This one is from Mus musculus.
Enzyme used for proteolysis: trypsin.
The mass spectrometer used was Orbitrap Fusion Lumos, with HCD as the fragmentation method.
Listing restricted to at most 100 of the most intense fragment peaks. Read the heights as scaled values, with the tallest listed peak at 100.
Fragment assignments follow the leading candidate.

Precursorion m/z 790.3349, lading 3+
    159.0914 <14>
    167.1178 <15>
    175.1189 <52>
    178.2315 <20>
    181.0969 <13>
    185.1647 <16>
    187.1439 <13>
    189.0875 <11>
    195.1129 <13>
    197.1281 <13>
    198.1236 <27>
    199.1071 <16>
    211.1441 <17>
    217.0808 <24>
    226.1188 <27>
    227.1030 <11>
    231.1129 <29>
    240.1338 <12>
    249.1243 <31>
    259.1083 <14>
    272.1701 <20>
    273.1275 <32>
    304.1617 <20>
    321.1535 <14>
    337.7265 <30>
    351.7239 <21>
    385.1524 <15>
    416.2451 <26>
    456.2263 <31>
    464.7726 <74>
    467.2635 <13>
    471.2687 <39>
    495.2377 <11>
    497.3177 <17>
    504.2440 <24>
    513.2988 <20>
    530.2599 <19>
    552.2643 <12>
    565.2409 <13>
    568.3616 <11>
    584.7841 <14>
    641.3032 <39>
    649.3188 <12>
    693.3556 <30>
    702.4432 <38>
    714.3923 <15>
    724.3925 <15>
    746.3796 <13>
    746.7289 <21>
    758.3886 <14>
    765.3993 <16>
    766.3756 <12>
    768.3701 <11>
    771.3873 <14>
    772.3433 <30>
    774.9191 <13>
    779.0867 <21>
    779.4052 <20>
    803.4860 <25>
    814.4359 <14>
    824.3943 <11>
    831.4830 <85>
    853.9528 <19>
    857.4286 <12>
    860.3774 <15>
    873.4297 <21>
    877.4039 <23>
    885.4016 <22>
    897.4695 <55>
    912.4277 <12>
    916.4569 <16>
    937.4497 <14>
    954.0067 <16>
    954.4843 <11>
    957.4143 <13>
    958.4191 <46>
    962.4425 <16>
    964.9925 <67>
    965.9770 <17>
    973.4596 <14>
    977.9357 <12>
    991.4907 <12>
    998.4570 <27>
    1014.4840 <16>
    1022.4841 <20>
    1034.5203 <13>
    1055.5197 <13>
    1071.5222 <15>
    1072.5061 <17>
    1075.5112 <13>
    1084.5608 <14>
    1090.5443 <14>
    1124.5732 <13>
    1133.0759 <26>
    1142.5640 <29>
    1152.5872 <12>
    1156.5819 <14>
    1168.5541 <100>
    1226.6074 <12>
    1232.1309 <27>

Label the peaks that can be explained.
{"175.1189": "y1", "304.1617": "y2", "504.2440": "y4", "641.3032": "y5", "321.1535": "y5^2", "772.3433": "y6", "958.4191": "y7", "1071.5222": "y8", "1168.5541": "y9", "584.7841": "y9^2", "885.4016": "y14^2", "259.1083": "b2-H2O", "249.1243": "a2", "159.0914": "imm W"}

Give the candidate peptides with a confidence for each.
EFGS[Phospho]VDDENKPIWMHAEER
Posterior probability: 99%

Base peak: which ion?
The annotation at m/z 1168.5541 is y9, which stands for the last 9 residues (PIWMHAEER), charge 1+.